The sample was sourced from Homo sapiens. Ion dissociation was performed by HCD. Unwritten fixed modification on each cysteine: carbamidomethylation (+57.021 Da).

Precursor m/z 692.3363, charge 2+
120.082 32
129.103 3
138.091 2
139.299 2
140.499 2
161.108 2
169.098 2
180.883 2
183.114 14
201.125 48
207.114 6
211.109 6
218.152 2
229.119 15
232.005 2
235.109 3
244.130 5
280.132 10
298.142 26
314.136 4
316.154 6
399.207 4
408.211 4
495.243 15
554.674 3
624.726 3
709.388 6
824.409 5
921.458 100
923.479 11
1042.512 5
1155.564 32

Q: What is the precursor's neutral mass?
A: 1382.658 Da, calculated as (m/z − 1.00728) × 2.

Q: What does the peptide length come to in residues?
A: Its length is 13 residues.

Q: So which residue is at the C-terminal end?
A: Lysine, written K.

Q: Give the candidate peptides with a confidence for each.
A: EVSFPDTISSSSK (99%)

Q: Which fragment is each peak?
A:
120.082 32 immonium F
129.103 3 y1-H2O
138.091 2 ?
139.299 2 ?
140.499 2 ?
161.108 2 ?
169.098 2 ?
180.883 2 ?
183.114 14 ?
201.125 48 a2
207.114 6 int(SF-CO)
211.109 6 b2-H2O
218.152 2 ?
229.119 15 b2
232.005 2 ?
235.109 3 int(SF)
244.130 5 ?
280.132 10 ?
298.142 26 b3-H2O
314.136 4 int(PDT)
316.154 6 b3
399.207 4 ?
408.211 4 y4
495.243 15 y5
554.674 3 ?
624.726 3 ?
709.388 6 ?
824.409 5 y8
921.458 100 y9
923.479 11 ?
1042.512 5 ?
1155.564 32 y11

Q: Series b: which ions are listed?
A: b2 and b3.